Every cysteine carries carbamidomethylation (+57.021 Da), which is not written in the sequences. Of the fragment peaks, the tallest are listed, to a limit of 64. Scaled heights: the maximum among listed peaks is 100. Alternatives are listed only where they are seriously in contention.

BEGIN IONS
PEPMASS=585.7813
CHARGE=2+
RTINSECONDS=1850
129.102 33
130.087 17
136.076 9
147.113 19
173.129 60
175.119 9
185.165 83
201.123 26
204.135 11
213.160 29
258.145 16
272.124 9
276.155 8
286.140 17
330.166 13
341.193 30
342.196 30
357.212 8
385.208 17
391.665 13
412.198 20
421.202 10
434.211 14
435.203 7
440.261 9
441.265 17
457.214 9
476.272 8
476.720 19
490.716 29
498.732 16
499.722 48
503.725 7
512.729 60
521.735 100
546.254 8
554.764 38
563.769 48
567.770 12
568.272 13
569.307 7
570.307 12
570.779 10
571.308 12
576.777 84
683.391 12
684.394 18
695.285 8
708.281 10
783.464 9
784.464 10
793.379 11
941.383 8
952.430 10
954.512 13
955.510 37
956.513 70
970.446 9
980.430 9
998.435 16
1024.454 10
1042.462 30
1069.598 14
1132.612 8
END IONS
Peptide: TVEVVESIEK with a calcium ion in place of two protons (+37.947 Da); the site is not settled - probable
Neutral mass: 1169.548 Da
Ions assigned: 129.10 (y1-H2O), 130.09 (y1-NH3), 147.11 (y1), 173.13 (a2), 201.12 (b2), 258.15 (y2-H2O), 276.16 (y2), 330.17 (b3), 412.20 (y7-H2O++), 421.20 (y7++), 476.27 (y4), 476.72 (y8-H2O++), 576.78 (parent-H2O++), 952.43 (y8-H2O), 970.45 (y8), 1024.45 (b9)

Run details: The biological source of the sample is Homo sapiens. Digested with trypsin. Instrument: Q Exactive; fragmentation: HCD.